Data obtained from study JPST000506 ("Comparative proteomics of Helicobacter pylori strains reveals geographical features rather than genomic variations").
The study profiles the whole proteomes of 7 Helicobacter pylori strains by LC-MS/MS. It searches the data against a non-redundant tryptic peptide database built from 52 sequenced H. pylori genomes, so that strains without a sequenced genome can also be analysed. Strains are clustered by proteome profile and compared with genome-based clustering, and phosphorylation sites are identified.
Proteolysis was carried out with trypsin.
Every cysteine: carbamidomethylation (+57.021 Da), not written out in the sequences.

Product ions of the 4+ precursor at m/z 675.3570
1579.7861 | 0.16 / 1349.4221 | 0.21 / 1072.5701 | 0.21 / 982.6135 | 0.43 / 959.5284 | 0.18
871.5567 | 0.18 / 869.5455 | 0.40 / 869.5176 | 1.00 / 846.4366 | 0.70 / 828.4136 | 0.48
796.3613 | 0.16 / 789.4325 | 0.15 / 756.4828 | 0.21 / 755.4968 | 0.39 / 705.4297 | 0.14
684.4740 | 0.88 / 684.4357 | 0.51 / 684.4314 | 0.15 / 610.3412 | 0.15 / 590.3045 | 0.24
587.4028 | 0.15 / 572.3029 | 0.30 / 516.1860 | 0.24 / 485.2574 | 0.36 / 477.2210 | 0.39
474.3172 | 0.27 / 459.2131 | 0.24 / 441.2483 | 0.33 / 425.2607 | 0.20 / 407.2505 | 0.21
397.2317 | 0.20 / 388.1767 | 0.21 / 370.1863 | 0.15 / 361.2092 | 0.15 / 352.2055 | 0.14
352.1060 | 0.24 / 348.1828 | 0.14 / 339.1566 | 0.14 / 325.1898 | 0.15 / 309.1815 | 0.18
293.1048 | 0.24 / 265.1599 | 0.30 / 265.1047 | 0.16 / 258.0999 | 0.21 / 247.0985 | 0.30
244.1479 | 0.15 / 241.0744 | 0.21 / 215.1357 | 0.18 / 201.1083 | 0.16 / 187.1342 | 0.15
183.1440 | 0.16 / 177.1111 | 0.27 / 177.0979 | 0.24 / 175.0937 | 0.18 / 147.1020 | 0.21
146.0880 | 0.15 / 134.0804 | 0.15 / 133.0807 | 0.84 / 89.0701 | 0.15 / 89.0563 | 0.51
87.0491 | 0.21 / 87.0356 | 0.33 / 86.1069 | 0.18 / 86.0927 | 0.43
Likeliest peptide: EYLALAQGIIEEEQEINAPILTIK
Posterior probability: 0.90
Lower-ranked matches: none in contention
Monoisotopic mass: 2697.4477 Da; Intensity explained: 25%; Bond coverage: 7 of 23; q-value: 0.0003; Residues whose order the peaks leave open: E1-G8, I10-E15, I20-K24
Peak annotations: 485.2574 [IIEE internal] | 572.3029 [b5-H2O] | 587.4028 [y5] | 684.4740 [y6] | 755.4968 [y7] | 828.4136 [b8-H2O] | 846.4366 [b8] | 869.5455 [y8] | 959.5284 [b9] | 982.6135 [y9]